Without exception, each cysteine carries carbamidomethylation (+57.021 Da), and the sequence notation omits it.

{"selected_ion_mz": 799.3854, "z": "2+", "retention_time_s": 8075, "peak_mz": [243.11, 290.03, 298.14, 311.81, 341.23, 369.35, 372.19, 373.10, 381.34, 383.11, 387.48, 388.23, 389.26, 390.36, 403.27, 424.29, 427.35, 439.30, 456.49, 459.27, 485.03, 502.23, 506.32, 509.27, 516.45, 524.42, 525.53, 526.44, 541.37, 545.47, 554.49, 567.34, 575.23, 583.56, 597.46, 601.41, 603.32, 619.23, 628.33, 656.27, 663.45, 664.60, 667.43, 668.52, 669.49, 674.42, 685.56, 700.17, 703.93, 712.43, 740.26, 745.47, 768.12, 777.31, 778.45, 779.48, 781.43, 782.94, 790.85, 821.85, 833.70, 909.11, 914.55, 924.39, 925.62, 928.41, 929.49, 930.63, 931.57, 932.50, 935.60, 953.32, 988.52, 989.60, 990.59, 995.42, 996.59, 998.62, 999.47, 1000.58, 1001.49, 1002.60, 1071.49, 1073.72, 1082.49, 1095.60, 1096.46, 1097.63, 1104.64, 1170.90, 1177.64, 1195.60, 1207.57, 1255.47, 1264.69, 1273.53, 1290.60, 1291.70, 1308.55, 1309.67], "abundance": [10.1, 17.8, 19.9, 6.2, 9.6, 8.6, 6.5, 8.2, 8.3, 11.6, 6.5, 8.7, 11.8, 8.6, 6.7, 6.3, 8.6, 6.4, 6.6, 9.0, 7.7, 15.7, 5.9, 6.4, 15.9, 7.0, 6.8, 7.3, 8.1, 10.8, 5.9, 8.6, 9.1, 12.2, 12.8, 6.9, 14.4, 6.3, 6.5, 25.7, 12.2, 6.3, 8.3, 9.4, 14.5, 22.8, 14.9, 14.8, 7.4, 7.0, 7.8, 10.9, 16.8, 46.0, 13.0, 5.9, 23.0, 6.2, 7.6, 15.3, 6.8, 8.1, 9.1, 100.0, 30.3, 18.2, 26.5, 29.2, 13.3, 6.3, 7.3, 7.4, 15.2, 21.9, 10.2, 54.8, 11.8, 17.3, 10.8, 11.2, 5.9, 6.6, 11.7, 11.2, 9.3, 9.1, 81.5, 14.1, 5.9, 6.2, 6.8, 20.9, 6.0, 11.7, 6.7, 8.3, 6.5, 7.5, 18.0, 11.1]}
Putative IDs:
  DSLGETAFNM(ox)LLDR, 99%
Mods: oxidation on M10; Molecular formula: C67H108N18O25S; Error: +6.8 ppm; Cleavages seen: 9 of 13; Protein match: HTH-type transcriptional repressor PurR (purR, P0ACP8); Location: 295-308; Species: Escherichia coli; Order not shown by the fragments: D1-G4, D13-R14
Assigned peaks: y7 at 924.39, y9 at 1096.46, y8 at 995.42, y6 at 777.31, b7-H2O at 656.27, b7 at 674.42, b11 at 1195.60, b3-H2O at 298.14, b12 at 1308.55, y2 at 290.03, y4 at 516.45, b5 at 502.23, b6 at 603.32, y9 13C at 1097.63, y6 13C at 778.45, y5 at 663.45, y8 13C at 996.59, b12 13C at 1309.67, b10 at 1082.49, a6 at 575.23, b4 at 373.10, b11-H2O at 1177.64, y3 at 403.27, b12-H2O at 1290.60, y5 13C at 664.60, y10-H2O at 1207.57

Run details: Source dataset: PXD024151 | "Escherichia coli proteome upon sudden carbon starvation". The sample comes from Escherichia coli. Sample details: material: cells. The digestion used trypsin. Acquired on LTQ Orbitrap Elite with CID. Fragment masses are of low resolution, good to about 0.5 m/z.